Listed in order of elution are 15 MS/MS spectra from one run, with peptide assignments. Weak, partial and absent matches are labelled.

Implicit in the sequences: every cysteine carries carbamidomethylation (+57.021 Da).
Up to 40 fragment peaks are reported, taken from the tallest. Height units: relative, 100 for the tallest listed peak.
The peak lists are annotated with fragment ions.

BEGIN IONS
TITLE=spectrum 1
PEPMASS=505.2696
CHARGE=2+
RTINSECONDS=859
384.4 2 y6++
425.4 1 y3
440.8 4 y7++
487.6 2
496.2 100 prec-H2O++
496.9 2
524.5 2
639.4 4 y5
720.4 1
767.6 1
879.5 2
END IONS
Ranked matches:
#1 ELKDVYSR (high, 95%)
PTMs: none
Calculated mass: 1008.5240 Da
Matched intensity: 92%
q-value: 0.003
Protein: Aldehyde-alcohol dehydrogenase (adhE, A0A136WFY6)
Taxon: Anaerotignum neopropionicum
Measured neutral mass: 1008.525 Da

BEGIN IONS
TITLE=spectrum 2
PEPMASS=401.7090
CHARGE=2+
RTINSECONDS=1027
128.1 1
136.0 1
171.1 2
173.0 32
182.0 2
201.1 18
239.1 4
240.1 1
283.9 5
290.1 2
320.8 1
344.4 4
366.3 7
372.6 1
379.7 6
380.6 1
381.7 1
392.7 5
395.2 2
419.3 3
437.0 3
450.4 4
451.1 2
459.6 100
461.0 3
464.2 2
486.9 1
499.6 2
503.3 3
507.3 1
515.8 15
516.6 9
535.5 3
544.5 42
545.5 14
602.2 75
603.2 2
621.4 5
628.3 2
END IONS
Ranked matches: unidentified
Measured neutral mass: 801.403 Da

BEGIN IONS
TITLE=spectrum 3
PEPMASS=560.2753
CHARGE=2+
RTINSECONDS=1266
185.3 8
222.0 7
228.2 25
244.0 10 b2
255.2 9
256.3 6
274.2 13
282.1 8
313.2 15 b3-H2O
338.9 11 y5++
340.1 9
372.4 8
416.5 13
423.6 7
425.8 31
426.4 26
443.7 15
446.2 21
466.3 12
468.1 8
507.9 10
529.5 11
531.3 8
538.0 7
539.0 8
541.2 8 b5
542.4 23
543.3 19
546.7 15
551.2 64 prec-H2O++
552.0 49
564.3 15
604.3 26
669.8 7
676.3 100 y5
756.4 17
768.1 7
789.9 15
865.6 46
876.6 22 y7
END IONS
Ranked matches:
#1 DQSIPFQER (low, 60%)
#2 another sequence or form (low, 40%)
Measured neutral mass: 1118.536 Da

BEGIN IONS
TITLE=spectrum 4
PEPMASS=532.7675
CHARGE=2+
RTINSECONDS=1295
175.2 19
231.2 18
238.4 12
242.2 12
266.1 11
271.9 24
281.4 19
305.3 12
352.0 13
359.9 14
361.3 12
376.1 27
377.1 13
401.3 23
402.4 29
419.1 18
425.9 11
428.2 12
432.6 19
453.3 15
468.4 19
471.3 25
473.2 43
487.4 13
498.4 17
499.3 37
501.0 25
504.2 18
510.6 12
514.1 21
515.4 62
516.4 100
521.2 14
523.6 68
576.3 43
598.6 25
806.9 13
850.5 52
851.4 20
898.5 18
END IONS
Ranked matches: no confident match
Measured neutral mass: 1063.520 Da

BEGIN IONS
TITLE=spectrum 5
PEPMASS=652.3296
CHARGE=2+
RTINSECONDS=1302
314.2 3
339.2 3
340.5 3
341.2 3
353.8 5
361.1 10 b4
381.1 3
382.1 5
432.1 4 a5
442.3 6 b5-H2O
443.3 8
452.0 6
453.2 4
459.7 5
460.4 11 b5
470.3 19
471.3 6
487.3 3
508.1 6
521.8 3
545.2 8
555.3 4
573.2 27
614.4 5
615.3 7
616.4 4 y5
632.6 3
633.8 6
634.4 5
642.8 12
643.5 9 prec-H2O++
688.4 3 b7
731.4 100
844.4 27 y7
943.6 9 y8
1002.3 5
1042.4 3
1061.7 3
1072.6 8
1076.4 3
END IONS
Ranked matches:
#1 SSADVDLNNLQK (low, 45%)
#2 SSADVLDNNLQK (very low, 20%)
#3 another sequence or form (very low, 35%)
The order of two neighbouring residues is in doubt.
Measured neutral mass: 1302.645 Da

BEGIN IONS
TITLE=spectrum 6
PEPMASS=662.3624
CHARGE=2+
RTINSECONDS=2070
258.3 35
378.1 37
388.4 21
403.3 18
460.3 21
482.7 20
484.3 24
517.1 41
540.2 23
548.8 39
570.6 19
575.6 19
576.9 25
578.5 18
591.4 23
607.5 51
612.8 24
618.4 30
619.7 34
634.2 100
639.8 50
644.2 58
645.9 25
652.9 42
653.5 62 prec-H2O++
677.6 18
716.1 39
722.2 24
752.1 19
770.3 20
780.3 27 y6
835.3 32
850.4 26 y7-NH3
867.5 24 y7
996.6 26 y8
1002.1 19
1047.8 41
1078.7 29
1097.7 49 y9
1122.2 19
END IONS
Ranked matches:
#1 LITESLIDYTR (high, 85%)
#2 another sequence or form (very low, 15%)
PTMs: none
Calculated mass: 1322.7082 Da
Matched intensity: 17%
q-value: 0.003
Measured neutral mass: 1322.710 Da

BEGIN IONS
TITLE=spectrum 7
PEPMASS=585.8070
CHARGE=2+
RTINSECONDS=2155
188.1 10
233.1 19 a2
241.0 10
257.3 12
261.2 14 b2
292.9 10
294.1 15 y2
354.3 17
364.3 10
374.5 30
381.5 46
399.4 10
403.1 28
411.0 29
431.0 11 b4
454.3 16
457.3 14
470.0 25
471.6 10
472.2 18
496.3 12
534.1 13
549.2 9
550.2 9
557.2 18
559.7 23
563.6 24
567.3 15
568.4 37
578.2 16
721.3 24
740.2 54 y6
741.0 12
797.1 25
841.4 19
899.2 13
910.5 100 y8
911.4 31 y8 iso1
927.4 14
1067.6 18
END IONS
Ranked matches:
#1 IFGITESEFK (very low, 30%)
#2 another sequence or form (moderate, 70%)
Measured neutral mass: 1169.599 Da

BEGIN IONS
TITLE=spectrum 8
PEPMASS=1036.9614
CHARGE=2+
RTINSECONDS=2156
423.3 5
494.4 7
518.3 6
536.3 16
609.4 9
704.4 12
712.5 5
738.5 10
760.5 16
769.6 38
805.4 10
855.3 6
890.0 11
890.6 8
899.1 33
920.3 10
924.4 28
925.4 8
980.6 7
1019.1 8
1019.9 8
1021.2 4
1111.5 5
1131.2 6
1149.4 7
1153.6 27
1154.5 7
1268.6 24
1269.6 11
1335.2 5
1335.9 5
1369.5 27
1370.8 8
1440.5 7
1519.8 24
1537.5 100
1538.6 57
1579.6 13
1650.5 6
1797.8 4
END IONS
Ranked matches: no peptide assigned
Measured neutral mass: 2071.908 Da

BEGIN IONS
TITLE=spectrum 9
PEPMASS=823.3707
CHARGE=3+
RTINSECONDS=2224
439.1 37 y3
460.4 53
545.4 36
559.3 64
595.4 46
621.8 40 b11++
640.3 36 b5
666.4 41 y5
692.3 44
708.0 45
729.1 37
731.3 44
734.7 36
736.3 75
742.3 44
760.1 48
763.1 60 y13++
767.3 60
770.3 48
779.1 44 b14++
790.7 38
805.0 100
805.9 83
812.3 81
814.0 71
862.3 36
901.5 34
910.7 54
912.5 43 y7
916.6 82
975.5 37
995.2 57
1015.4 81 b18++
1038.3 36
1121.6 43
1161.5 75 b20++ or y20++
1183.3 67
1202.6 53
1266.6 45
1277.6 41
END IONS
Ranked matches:
#1 FTM[Oxidation]DEGCSQAVNEAFVNLYEK (low, 60%)
#2 another sequence or form (low, 40%)
Measured neutral mass: 2467.090 Da

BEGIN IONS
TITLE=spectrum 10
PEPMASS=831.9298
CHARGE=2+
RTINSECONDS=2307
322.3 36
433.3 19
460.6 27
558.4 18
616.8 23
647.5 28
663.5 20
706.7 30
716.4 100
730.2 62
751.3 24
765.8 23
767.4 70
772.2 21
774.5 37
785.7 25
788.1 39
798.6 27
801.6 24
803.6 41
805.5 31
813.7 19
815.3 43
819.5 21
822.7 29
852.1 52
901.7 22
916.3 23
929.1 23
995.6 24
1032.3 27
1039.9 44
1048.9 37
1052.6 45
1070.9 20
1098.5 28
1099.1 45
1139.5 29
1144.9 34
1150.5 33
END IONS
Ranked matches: no peptide assigned
Measured neutral mass: 1661.845 Da

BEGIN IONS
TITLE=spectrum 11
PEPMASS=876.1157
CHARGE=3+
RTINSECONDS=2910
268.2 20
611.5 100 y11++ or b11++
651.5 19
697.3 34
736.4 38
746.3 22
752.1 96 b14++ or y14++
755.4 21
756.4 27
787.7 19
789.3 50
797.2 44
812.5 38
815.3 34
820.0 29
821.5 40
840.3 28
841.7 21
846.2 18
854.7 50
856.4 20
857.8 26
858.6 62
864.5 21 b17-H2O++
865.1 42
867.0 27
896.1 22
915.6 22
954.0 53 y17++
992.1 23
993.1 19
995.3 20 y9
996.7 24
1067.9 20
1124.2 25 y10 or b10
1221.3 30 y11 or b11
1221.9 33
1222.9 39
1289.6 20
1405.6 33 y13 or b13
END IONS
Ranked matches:
#1 GLDFSSILYQPAIPEGGGLYCQIK (very low, 35%)
#2 another sequence or form (moderate, 65%)
Measured neutral mass: 2625.325 Da

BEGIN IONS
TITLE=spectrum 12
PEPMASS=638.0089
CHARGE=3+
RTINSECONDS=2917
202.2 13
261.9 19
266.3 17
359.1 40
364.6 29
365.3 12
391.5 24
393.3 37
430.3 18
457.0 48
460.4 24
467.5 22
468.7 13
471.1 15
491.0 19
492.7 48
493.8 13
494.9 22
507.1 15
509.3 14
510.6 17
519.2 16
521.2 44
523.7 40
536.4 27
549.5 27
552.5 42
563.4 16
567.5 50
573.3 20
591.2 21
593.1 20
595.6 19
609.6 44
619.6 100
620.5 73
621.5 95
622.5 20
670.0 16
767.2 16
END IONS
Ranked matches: none found
Measured neutral mass: 1911.005 Da

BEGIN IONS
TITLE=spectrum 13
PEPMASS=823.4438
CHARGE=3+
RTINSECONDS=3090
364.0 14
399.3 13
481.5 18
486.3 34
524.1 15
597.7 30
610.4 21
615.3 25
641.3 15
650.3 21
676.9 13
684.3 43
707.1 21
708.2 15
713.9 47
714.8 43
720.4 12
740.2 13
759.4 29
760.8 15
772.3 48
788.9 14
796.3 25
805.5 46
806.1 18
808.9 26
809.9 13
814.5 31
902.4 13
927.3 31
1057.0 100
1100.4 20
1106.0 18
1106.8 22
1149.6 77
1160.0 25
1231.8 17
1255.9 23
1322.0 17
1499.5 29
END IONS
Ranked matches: unknown
Measured neutral mass: 2467.310 Da

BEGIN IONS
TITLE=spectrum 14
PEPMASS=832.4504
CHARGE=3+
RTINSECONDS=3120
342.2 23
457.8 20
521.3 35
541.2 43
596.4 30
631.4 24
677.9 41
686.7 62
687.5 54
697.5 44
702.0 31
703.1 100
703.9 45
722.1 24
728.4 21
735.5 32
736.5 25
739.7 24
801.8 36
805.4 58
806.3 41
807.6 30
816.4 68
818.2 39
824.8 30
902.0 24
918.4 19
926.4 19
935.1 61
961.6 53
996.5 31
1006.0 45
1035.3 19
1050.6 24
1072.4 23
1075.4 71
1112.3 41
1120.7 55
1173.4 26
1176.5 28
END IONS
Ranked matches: not identified
Measured neutral mass: 2494.329 Da

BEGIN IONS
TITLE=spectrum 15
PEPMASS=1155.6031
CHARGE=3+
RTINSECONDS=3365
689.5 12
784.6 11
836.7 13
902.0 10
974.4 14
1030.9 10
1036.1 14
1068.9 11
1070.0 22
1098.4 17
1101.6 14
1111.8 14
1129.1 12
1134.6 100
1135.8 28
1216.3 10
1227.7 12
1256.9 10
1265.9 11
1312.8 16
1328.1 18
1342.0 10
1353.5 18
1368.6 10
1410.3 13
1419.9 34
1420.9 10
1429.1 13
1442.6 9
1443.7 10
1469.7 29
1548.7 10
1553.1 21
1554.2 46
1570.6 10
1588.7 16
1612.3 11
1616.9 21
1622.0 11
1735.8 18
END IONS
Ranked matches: no reliable match
Measured neutral mass: 3463.787 Da

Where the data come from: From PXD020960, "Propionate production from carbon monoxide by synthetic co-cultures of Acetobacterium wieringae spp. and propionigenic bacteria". Species in the dataset: Acetobacterium wieringae and Anaerotignum neopropionicum DSM 3847. Conditions of this sample: strain: Acetobacterium wieringae strain JM + Anaerotignum neopropionicum DSM 3847; material: cell pellet; treatment: carbon monoxide with 20 mM acetate; medium: basal medium with 1 mM formate, 0.1 g/L yeast extract, 20 mM acetate, CO/N2/CO2 (50:30:20) headspace; time: day 4; extract: SDS lysate, in-gel trypsin digest; fraction: gel slice 1. Proteins were digested with trypsin. Data were collected with CID fragmentation on LTQ Orbitrap. The fragment scans are low resolution (about ±0.5 m/z).